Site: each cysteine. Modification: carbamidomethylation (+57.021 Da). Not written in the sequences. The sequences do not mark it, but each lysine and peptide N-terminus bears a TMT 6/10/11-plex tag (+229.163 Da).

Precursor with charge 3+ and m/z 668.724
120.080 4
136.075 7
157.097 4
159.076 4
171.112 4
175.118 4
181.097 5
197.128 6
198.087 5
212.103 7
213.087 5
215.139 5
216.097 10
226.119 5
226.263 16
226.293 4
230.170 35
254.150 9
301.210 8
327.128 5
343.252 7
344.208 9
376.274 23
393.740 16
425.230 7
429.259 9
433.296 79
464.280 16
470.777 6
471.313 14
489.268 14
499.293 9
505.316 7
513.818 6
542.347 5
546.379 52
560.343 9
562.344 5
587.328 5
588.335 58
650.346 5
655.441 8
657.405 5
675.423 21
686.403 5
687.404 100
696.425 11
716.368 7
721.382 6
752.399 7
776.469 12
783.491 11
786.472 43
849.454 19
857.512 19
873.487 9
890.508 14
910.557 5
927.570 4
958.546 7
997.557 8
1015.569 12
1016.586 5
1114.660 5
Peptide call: AMGVVVATGVNTEIGK
Chance of being right: 99%
Other possibilities: nothing close
Explained intensity: 63%
Bonds covered: 13 of 15
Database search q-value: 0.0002
Neutral mass: 2003.150 Da
Order not shown by the fragments: M2-G3, T8-G9
Fragment matches: 157.097 -> GV internal, 159.076 -> TG internal, 171.112 -> VA internal, 198.087 -> NT-H2O internal, 216.097 -> NT internal, 230.170 -> tag ion, 301.210 -> b1, 376.274 -> y1, 433.296 -> y2, 489.268 -> b3, 546.379 -> y3, 560.343 -> a4, 588.335 -> b4, 657.405 -> y4-H2O, 675.423 -> y4, 687.404 -> b5, 776.469 -> y5, 786.472 -> b6, 857.512 -> b7, 873.487 -> y6-NH3, 890.508 -> y6, 1015.569 -> b9

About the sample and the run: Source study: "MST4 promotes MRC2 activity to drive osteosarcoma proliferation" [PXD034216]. Organism: Homo sapiens. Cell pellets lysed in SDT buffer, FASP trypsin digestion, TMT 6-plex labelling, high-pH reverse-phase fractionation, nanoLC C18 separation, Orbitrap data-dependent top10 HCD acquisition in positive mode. Conditions of this sample: strain: SaOS-2; material: osteosarcoma cells; tmt mix: MST4 overexpression and empty vector control, three replicates each. Protein digestion was performed with trypsin. Instrument used: Orbitrap Fusion. Fragmentation used: HCD.